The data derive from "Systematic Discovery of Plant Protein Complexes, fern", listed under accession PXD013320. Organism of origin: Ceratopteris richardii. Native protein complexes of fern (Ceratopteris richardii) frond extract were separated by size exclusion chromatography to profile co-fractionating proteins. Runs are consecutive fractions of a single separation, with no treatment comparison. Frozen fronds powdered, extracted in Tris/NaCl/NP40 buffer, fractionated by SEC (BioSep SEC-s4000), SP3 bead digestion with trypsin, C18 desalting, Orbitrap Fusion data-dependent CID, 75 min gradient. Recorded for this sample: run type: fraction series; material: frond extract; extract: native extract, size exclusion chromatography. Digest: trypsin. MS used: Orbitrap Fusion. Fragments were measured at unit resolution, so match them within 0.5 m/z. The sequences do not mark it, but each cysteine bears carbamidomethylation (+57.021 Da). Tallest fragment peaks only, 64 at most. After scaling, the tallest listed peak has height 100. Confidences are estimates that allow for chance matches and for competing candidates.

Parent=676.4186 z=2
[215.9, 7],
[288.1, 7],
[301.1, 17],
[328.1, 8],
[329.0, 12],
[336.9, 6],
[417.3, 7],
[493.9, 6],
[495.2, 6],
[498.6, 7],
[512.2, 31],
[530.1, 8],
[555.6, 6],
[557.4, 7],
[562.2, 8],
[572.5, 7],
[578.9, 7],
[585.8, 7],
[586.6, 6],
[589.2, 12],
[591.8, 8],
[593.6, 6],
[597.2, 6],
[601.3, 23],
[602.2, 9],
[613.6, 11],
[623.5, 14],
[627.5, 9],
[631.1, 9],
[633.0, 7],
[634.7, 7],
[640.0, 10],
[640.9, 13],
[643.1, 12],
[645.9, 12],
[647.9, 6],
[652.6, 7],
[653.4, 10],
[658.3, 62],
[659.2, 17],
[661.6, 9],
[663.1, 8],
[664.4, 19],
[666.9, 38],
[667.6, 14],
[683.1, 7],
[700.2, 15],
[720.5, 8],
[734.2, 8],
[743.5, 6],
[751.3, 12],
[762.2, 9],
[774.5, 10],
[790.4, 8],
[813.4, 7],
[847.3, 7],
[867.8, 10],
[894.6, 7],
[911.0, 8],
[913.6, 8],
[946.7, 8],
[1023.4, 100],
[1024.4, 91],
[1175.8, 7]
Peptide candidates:
#1 SAGLPLLVAIEIR [99%]
Modifications: none
Chemical formula: C62H110N16O17
Explained intensity: 33%
Protein match: SMP-30/Gluconolactonase/LRE-like region domain-containing protein (KP509_22G062100, A0A8T2S8X6)
Residues: 19-31
Species: Ceratopteris richardii
Measured neutral mass: 1350.823 Da
Residues the ladder does not order: P5-L6, I10-E11, I12-R13
Interpreted peaks:
y9	1023.4
y9++ or y4-H2O	512.2
y5	601.3
a4	301.1
y6	700.2
precursor-H2O++	667.6
b8	751.3
b4	329.0
y5 M+1	602.2
y4	530.1
y2	288.1
b3	215.9
y7	813.4
y11-H2O	1175.8
y12++	633.0
y11++	597.2